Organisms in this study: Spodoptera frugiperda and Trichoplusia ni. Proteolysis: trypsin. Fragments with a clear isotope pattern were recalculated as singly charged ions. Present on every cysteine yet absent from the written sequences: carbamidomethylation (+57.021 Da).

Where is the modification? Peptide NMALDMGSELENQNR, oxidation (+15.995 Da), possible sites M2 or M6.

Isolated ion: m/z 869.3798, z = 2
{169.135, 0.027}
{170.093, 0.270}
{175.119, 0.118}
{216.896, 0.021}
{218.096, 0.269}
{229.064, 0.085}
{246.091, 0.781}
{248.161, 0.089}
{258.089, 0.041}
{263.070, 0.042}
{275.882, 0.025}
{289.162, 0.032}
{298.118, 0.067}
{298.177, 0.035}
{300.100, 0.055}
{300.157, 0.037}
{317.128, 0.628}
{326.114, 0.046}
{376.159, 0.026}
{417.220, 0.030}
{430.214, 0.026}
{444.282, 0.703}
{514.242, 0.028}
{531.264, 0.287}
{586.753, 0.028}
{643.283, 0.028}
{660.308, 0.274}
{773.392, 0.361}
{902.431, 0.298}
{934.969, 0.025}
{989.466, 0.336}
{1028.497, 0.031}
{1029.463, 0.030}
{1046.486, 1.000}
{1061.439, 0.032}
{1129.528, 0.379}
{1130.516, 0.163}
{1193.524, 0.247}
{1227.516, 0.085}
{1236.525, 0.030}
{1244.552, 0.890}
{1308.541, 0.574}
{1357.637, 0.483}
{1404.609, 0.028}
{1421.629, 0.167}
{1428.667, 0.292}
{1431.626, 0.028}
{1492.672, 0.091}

The ion evidence from b2 at 246.091, b3 at 317.128 and y11 at 1308.541 matches a modified M6 and not a modification on M2. It is on M6, making the peptide NMALDM[+15.9949]GSELENQNR.

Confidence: very strong
Fragment assignments:
175.119  y1
289.162  y2
417.220  y3
531.264  y4
660.308  y5
773.392  y6
902.431  y7
989.466  y8
1046.486  y9
1193.524  y10
1308.541  y11
1421.629  y12
1492.672  y13
246.091  b2
317.128  b3
430.214  b4
514.242  y4-NH3
643.283  y5-NH3
1029.463  y9-NH3
1129.528  y10-CH4SO
1244.552  y11-CH4SO
1357.637  y12-CH4SO
1404.609  y12-NH3
1428.667  y13-CH4SO
229.064  b2-NH3
300.100  b3-NH3
1061.439  b10-NH3
218.096  a2
263.070  int DM[+15.9949]
300.157  int ALD